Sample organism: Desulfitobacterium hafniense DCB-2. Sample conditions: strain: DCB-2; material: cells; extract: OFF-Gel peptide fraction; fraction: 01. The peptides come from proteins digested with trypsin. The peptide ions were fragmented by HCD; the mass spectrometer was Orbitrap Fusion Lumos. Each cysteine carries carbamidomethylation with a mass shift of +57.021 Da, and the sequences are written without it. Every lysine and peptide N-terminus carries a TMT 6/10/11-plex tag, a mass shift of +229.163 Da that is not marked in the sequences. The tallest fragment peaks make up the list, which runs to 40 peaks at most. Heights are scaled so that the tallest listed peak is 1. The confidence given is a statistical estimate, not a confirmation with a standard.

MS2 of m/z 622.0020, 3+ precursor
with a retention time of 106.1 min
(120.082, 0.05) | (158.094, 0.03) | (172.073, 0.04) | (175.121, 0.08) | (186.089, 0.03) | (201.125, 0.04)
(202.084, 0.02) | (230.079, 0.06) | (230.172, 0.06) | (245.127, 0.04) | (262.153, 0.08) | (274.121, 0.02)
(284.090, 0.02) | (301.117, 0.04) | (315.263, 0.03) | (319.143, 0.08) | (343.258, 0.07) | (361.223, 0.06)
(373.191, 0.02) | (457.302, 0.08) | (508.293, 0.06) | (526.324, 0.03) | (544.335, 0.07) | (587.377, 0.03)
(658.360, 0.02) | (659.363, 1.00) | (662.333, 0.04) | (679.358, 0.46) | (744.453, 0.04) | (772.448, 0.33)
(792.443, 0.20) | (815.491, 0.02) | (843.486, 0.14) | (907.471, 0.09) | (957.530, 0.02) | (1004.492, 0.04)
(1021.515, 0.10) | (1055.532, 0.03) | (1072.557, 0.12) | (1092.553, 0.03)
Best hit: LNSDLANDLGNFVSR (prob. 99%)
PTMs: only the fixed ones
Elemental formula: C77[13C]4H131N22[15N]O27
Precursor error: +8.2 ppm
Backbone bonds with an ion: 13 of 14
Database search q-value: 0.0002
Protein: Methionine--tRNA ligase (metG, B8FY31)
Location: 343-357
Neutral mass: 1862.984 Da
Stretches of unproven order: G10-N11
Ion assignments:
immonium F 120.082
y1-NH3 158.094
GN internal 172.073
y1 175.121
AN internal 186.089
NS internal 202.084
ND internal 230.079
whole tag 230.172
y2-NH3 245.127
y2 262.153
AND internal 301.117
a1 315.263
GNF internal 319.143
b1 343.258
y3 361.223
b2 457.302
y4 508.293
b3-H2O 526.324
b3 544.335
b4 659.363
y6-NH3 662.333
y6 679.358
a5 744.453
b5 772.448
y7 792.443
a6 815.491
b6 843.486
y8 907.471
b7 957.530
y9-NH3 1004.492
y9 1021.515
b8-NH3 1055.532
b8 1072.557
y10 1092.553